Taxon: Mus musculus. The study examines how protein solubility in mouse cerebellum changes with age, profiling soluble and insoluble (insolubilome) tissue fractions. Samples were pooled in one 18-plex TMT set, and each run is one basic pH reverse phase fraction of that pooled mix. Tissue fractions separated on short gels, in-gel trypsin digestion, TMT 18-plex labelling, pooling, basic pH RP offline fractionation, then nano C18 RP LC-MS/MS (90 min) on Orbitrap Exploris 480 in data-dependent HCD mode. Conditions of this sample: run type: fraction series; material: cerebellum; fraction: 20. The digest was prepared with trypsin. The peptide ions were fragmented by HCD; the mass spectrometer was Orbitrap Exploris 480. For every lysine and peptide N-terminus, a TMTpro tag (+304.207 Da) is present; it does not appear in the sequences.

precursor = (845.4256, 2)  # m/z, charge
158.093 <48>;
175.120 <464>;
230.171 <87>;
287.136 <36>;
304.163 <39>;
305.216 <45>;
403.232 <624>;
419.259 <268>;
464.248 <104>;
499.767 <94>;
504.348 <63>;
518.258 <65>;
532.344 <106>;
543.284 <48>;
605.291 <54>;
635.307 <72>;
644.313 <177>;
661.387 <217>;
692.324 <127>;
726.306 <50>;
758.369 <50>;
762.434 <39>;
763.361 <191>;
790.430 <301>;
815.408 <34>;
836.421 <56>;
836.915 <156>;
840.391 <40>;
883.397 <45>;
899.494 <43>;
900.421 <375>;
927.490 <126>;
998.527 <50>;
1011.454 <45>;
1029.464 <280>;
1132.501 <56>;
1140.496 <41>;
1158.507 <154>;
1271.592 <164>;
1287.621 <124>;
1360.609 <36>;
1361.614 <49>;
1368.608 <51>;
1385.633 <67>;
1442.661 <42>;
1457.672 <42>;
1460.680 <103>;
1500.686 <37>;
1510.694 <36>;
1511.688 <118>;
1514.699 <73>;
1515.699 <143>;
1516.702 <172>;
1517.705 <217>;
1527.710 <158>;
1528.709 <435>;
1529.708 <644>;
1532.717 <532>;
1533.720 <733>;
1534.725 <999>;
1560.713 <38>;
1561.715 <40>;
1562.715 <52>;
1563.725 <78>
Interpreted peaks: 158.093 is y1-NH3 | 175.120 is y1 | 287.136 is y2-NH3 | 304.163 is y2 | 305.216 is intact tag | 403.232 is y3 | 419.259 is b1 | 499.767 is b6++ | 504.348 is a2 | 518.258 is y4 | 532.344 is b2 | 543.284 is b7++ | 605.291 is y5 | 635.307 is b9-H2O++ | 644.313 is b9++ | 661.387 is b3 | 692.324 is y6 | 758.369 is b11++ | 762.434 is a4 | 763.361 is y7 | 790.430 is b4 | 836.421 is precursor-H2O++ | 836.915 is precursor-NH3++ | 883.397 is y8-NH3 | 899.494 is a5 | 900.421 is y8 | 927.490 is b5 | 998.527 is b6 | 1011.454 is y9-H2O | 1029.464 is y9 | 1140.496 is y10-H2O | 1158.507 is y10 | 1271.592 is y11 | 1287.621 is b9
Proposed sequence: NIEEHASSDVER (prob. 99%)
Molecular formula: C63[13C]7H113N19[15N]2O27
Calculated mass: 1688.8290 Da
Explained intensity: 48%
Backbone bonds with an ion: 11 of 11
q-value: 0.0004
Protein: Ras-related protein Rab-8B (Rab8b, P61028)
Position in protein: 105-116
Observed mass: 1688.837 Da
Order not fixed by the main ion series: none